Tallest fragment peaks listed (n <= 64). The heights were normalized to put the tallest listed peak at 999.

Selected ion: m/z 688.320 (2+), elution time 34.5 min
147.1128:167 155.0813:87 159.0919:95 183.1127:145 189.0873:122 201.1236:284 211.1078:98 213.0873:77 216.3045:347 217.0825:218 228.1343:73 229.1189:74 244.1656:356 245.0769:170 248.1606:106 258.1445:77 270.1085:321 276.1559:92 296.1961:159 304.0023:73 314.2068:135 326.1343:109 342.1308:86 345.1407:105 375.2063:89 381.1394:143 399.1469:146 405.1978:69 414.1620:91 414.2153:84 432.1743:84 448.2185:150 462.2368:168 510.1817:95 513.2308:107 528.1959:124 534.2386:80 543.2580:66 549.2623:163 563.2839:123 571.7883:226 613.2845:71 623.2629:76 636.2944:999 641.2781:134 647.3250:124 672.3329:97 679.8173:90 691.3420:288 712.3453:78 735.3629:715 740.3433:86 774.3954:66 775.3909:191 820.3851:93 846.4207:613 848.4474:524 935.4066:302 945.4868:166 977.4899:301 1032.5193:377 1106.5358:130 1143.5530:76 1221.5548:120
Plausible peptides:
* GPDEELVSTGSER (prob. 0.99)
Modified residues: none; Theoretical neutral mass: 1374.6263 Da; Taxon: Bos taurus
Annotated peaks: 448.2185 y4, 549.2623 y5, 636.2944 y6, 735.3629 y7, 848.4474 y8, 977.4899 y9, 1106.5358 y10, 1221.5548 y11, 155.0813 b2, 270.1085 b3, 399.1469 b4, 528.1959 b5, 641.2781 b6, 740.3433 b7, 381.1394 b4-H2O, 510.1817 b5-H2O, 623.2629 b6-H2O, 613.2845 a6, 342.1308 int(PDE)

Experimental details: The sample derives from Bos taurus. Testis tissue homogenized, digested with PreOmics iST kit; label-free DDA on Q Exactive HF-X with M-Class UPLC, C18 column, 85 min gradient. Sample details: material: testes parenchyma. The peptides come from proteins digested with trypsin. Fragmented using HCD.